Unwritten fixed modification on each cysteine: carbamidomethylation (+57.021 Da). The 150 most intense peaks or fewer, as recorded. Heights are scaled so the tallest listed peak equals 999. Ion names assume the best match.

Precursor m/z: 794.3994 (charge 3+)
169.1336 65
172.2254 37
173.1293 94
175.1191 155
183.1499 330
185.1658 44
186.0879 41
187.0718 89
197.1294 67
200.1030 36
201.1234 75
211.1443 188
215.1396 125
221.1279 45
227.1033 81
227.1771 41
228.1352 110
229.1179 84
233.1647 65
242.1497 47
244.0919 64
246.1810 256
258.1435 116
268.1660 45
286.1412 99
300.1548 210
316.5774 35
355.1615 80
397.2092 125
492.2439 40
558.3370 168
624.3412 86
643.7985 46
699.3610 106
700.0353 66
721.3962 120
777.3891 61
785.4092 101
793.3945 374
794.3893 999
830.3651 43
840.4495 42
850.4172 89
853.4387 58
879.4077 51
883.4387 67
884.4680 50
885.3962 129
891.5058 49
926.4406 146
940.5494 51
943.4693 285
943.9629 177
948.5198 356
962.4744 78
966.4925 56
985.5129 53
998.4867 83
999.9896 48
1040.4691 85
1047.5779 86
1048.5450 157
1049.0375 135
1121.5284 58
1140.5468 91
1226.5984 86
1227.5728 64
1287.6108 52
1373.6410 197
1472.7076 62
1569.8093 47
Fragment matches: 943.4693 -> y16^2 | 246.1810 -> y2 | 300.1548 -> int. LGE | 1373.6410 -> y11 | 943.9629 -> y16^2 iso1 | 1048.5450 -> y18^2 | 1049.0375 -> y18^2 iso1 | 885.3962 -> y7 | 397.2092 -> int. PLGE | 258.1435 -> a3 | 699.3610 -> y18^3 | 286.1412 -> b3 | 850.4172 -> y14^2 | 1226.5984 -> y10 | 998.4867 -> y8 | 1472.7076 -> y12 | 999.9896 -> y17^2 | 268.1660 -> int. GLP
Top hit: DGLPLGEVQVFDILHEEEDVK, probability 0.99
Mods: none | Molecular formula: C106H165N25O37 | Share of listed intensity explained: 30% | Cleavages seen: 10 of 20 | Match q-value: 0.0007 | Taxon: Danio rerio | Measured neutral mass: 2380.176 Da

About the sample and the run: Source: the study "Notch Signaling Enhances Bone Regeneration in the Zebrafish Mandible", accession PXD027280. The sample analysed here came from Danio rerio. Experimental condition: material: regenerating mandible tissue. Proteins were proteolysed with trypsin. Which instrument? Q Exactive HF. Fragment m/z values are singly charged equivalents where a charge could be assigned, and as recorded otherwise.